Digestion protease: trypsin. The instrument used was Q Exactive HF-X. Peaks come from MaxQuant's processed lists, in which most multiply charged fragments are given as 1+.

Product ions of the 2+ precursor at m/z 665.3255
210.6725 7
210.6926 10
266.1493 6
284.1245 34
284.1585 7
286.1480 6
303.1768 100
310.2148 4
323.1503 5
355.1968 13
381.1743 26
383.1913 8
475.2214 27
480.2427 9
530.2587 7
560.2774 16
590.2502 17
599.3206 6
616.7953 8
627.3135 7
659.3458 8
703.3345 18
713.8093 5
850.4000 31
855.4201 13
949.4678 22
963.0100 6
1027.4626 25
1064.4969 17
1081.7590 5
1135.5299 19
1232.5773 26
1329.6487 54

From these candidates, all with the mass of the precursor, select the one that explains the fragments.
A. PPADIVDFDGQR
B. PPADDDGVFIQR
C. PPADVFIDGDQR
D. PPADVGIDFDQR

Result: C, PPADVFIDGDQR. Matched b and y fragment ions: 11 for A, 9 for B, 16 for C and 11 for D.

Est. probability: 0.99
Ions assigned: [(266.1493, "b3"), (284.1245, "PAD internal"), (286.1480, "y2-NH3"), (303.1768, "y2"), (381.1743, "b4"), (383.1913, "PADV internal"), (475.2214, "y4"), (480.2427, "b5"), (530.2587, "PADVF internal"), (590.2502, "y5"), (616.7953, "y11++"), (627.3135, "b6"), (703.3345, "y6"), (850.4000, "y7"), (855.4201, "b8"), (949.4678, "y8"), (1027.4626, "b10"), (1064.4969, "y9"), (1135.5299, "y10"), (1232.5773, "y11")]